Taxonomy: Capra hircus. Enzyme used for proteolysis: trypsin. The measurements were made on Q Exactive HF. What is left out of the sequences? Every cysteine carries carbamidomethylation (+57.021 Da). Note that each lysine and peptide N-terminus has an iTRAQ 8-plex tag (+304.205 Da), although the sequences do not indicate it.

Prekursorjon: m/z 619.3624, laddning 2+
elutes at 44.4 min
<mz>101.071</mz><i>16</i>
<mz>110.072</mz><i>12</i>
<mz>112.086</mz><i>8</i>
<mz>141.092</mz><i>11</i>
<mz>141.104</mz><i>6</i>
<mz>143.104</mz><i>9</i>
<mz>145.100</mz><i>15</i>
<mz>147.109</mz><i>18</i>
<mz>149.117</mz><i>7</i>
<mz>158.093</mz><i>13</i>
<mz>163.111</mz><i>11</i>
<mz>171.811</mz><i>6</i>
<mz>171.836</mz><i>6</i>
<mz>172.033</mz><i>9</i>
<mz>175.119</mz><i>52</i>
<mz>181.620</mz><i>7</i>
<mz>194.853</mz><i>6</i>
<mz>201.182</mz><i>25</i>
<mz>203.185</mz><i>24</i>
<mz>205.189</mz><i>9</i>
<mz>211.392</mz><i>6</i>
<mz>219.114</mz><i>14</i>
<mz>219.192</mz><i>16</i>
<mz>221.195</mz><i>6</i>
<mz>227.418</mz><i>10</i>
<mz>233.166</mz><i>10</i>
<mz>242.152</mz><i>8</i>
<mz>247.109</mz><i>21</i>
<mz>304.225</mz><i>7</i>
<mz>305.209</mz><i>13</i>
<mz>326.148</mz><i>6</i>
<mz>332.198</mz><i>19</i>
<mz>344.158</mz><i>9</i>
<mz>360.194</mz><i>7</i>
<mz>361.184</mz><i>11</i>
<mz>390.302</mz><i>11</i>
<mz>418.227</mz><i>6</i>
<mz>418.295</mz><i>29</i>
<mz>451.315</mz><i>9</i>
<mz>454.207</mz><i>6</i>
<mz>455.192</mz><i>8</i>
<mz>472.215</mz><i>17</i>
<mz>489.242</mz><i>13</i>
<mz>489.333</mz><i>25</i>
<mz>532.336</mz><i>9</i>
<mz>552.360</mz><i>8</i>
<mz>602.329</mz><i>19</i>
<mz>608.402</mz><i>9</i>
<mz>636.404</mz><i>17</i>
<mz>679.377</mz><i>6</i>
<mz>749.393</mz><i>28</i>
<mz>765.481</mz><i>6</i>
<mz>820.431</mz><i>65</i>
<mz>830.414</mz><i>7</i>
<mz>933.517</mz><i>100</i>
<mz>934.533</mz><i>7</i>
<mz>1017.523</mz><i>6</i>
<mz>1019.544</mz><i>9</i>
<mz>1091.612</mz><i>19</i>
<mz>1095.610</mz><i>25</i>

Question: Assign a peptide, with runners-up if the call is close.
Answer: {"IAFLQGER": "confident"}

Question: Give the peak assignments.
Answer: 101.071 = Q immonium, 112.086 = R-NH3 immonium, 158.093 = y1-NH3, 175.119 = y1, 332.198 = int(AFL), 344.158 = y3-NH3, 361.184 = y3, 390.302 = a1, 418.295 = b1, 472.215 = y4-NH3, 489.242 = y4, 489.333 = b2, 602.329 = y5, 608.402 = a3, 636.404 = b3, 749.393 = y6, 820.431 = y7